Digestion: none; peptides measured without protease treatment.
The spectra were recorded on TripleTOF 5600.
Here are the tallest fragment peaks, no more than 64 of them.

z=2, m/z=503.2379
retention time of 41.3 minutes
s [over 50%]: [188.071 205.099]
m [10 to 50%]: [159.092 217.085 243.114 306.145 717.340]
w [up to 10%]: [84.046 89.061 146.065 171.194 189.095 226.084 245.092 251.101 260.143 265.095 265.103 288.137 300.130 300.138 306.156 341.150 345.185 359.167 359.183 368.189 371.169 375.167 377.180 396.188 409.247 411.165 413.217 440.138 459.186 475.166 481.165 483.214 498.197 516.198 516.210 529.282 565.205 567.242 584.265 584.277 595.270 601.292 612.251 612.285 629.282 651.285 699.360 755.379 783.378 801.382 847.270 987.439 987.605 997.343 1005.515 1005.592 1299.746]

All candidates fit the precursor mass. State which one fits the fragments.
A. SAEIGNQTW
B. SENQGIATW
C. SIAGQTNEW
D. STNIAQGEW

Answer: B
Matched ions (b and y): 3 for A, 8 for B, 2 for C and 2 for D.

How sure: confident
Explained peaks: 84.046: Imm-E-H2O | 159.092: Imm-W | 205.099: y1 | 217.085: b2 | 288.137: y2-H2O | 300.130: internal NQG | 306.145: y2 | 359.167: y3-H2O | 377.180: y3 | 413.217: internal NQGI | 459.186: b4 | 498.197: b5-H2O | 516.210: b5 | 529.282: y5-H2O | 612.251: b6-NH3 | 629.282: b6 | 783.378: b8-H2O | 801.382: b8